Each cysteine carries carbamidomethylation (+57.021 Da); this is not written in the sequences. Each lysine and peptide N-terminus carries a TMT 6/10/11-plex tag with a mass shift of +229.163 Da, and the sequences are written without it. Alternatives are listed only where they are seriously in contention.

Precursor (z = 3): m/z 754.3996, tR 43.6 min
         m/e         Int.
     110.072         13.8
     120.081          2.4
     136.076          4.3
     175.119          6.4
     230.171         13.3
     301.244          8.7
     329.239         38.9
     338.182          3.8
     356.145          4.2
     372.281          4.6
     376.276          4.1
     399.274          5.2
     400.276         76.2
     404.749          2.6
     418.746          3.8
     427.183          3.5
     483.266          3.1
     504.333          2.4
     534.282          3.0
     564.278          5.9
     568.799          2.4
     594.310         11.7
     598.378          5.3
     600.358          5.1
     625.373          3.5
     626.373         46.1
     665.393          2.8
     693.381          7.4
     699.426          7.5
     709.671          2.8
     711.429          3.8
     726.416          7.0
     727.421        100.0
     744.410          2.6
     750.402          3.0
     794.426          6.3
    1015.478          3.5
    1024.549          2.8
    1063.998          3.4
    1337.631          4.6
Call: ELQVHEGNTSFLIPEYR, 90%
Mods: only the fixed ones
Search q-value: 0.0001
Neutral mass: 2260.177 Da
Order not fixed by the main ion series: E1-Q3, G7-N8, S10-I13, P14-E15
Fragment matches: imm(H) (110.07), imm(F) (120.08), imm(Y) (136.08), y1 (175.12), tag ion (230.17), y2 (338.18), b5²⁺ (418.75), b6²⁺ (483.27), y4 (564.28), b8²⁺ (568.80), b3 (600.36), b4 (699.43), y8 (1024.55)
Likely interfering peptide: SYNVTPPPIEESHPFFHEIYNDR (4+), giving b3 (594.31), b4 (693.38), b5 (794.43), y10 (1337.63)

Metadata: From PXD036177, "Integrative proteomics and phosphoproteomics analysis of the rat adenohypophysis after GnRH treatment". organism=Rattus norvegicus. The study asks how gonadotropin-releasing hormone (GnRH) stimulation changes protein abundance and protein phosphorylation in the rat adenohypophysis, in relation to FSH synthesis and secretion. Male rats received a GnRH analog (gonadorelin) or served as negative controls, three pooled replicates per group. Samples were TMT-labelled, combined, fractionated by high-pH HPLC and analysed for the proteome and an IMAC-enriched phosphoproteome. Sample conditions: material: adenohypophysis; multiplexed conditions: negative control and GnRH (gonadorelin) treated. Proteins were digested with trypsin. Data were collected with HCD fragmentation on Q Exactive HF.